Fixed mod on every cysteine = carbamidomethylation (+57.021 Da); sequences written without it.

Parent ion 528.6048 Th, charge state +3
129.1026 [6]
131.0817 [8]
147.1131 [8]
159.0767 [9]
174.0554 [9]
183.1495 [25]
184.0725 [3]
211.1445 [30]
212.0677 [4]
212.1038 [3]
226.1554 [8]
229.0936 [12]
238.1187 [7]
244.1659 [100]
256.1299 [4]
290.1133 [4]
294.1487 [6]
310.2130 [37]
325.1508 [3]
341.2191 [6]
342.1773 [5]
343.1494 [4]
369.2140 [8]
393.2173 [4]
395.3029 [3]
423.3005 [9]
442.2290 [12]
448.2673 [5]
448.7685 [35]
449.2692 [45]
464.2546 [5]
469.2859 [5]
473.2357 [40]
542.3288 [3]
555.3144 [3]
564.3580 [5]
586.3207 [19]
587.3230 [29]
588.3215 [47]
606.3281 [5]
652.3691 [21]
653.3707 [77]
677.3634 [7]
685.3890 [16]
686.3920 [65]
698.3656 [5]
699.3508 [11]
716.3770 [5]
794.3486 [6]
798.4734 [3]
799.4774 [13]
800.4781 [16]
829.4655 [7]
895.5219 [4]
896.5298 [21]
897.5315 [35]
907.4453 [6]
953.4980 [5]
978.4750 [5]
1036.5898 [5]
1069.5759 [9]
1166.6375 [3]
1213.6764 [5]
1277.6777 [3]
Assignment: AW[+31.9898]QPHAALAAAAVM[+15.9949]K
Probability correct: 0.40
Labelled peaks:
1069.5759	y11
147.1131	y1
677.3634	y7
129.1026	y1-H2O
907.4453	b8
294.1487	y2
464.2546	y4
606.3281	y6
978.4750	b9
393.2173	y3
290.1133	b2
1277.6777	y13-NH3
1166.6375	y12
542.3288	y6-CH4SO

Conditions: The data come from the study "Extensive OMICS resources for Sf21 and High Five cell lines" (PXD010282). Organisms in this study: Spodoptera frugiperda and Trichoplusia ni. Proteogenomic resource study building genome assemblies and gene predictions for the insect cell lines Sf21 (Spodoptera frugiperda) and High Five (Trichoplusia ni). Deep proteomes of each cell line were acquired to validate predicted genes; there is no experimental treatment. Proteins were proteolysed with trypsin. Where isotope peaks gave a fragment's charge, it was converted to its singly charged m/z.